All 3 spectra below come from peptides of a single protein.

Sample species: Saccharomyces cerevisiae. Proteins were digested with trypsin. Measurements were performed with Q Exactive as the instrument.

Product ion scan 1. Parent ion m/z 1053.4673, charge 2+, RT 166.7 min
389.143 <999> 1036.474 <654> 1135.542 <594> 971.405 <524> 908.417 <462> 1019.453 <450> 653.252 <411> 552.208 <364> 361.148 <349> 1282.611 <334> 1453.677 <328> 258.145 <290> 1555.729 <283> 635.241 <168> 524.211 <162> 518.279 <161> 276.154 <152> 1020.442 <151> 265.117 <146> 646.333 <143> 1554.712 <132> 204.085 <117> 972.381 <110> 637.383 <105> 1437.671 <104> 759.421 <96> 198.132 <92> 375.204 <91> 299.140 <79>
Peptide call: (pyro)-QNYYTGNFVQC(mmts)LQEIEK
Assignment confidence: 0.99
Interpreted peaks: y2 +EK (276.154); y4 +EI (518.279); y5 +Q (646.333); y6 +L (759.421); y7 +C(mmts) (908.417); y8 +Q (1036.474); y9 +V (1135.542); y10 +F (1282.611); y12 +GN (1453.677); y13 +T (1554.712); b3 +(pyro)-QNY (389.143); b4 +Y (552.208); b5 +T (653.252); y2-18 (258.145); y8-17 (1019.453); b5-18 (635.241); a3 (361.148); a4 (524.211); YT internal (265.117); FVQ internal (375.204)

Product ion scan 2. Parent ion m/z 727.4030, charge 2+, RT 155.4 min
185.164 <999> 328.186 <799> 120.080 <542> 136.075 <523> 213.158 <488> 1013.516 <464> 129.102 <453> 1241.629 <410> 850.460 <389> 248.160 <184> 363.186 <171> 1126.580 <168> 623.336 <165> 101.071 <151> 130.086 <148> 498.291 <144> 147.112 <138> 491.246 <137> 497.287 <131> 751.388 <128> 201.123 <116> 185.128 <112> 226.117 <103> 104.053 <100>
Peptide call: VLDLYVQFLDTK
Assignment confidence: 0.99
Interpreted peaks: y1 +K (147.112); y2 +T (248.160); y3 +D (363.186); y5 +FL (623.336); y6 +Q (751.388); y7 +V (850.460); y8 +Y (1013.516); y10 +DL (1241.629); b2 +VL (213.158); b3 +D (328.186); y1-18 (129.102); y1-17 (130.086); a2 (185.164); DLYV internal (491.246); Imm-Q (101.071); Imm-F (120.080); Imm-Y (136.075)

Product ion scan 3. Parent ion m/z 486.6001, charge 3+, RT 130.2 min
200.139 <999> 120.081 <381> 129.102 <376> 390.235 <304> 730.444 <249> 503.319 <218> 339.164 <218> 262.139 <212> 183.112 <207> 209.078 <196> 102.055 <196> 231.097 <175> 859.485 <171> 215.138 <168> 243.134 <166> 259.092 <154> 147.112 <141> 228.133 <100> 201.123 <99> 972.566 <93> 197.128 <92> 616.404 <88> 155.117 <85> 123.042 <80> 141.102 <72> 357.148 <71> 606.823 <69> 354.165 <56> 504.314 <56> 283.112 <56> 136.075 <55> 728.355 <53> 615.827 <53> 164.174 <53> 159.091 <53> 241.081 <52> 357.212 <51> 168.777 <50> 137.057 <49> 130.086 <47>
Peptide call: NIEELENLLKDK
Assignment confidence: 0.99
Interpreted peaks: y1 +K (147.112); y2 +D (262.139); y3 +K (390.235); y4 +L (503.319); y5 +L (616.404); y6 +N (730.444); y7 +E (859.485); y8 +L (972.566); y10(2+) +EE (615.827); b2 +NI (228.133); b6 (728.355); y1-18 (129.102); y1-17 (130.086); y6-17(2+) (357.212); y10-18(2+) (606.823); b3-18 (339.164); a2 (200.139); IE-28 internal (215.138); EE-28 internal (231.097); EE-18 internal (241.081); IE internal (243.134); EE internal (259.092); Imm-E (102.055)

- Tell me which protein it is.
  Coatomer subunit epsilon (SEC28, P40509).

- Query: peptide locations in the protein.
  QNYYTGNFVQCLQEIEK (8-24), VLDLYVQFLDTK (59-70), NIEELENLLKDK (71-82).

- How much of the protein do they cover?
  covered=41; length=296 residues; coverage=14%